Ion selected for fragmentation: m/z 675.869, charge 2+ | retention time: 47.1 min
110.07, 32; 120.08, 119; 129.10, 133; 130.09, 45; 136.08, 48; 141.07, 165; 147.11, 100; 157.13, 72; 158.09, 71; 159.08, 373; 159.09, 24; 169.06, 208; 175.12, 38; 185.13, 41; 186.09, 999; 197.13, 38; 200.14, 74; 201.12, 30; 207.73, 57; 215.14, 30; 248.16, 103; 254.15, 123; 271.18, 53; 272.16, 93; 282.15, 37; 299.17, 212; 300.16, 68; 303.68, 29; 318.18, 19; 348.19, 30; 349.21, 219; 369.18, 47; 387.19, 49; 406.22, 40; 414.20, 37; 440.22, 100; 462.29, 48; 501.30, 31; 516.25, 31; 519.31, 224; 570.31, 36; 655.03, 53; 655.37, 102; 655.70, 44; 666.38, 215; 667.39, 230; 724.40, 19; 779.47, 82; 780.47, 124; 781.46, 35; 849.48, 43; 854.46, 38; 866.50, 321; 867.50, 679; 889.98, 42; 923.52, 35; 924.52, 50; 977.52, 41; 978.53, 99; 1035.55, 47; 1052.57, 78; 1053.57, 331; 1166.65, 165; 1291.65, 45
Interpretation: ANLE[Carbamidomethyl]SLFGLTTK, probability 75%; or anything else, probability 25%
Measured neutral mass: 1349.723 Da
Assigned peaks: immonium F = 120.08, y1-H2O = 129.10, y1-NH3 = 130.09, y1 = 147.11, a2 = 158.09, b2-NH3 = 169.06, b2 = 186.09, int LT-H2O = 197.13, int SL = 201.12, int LT = 215.14, y2 = 248.16, a3 = 271.18, b3-NH3 = 282.15, b3 = 299.17, int LE[Carbamidomethyl] = 300.16, int LFG = 318.18, int SLF = 348.19, y3 = 349.21, int NLE[Carbamidomethyl] = 414.20, y4 = 462.29, y5-H2O = 501.30, y5 = 519.31, y6 = 666.38, y7 = 779.47, y8 = 866.50, y9 = 1052.57

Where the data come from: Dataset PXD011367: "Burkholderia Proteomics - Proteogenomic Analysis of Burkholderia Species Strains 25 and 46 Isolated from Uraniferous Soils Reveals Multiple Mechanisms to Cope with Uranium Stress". The material is from Burkholderia sp. H5.7(2011). Sample conditions: strain: SRS-46; genome: SAMN08567954; material: cells; treatment: uranyl nitrate; dose: 1000 µM uranium; time: 1 day; medium: 4 M medium with 0.04% yeast extract. Proteolytic enzyme: trypsin. The spectra were recorded on Q Exactive.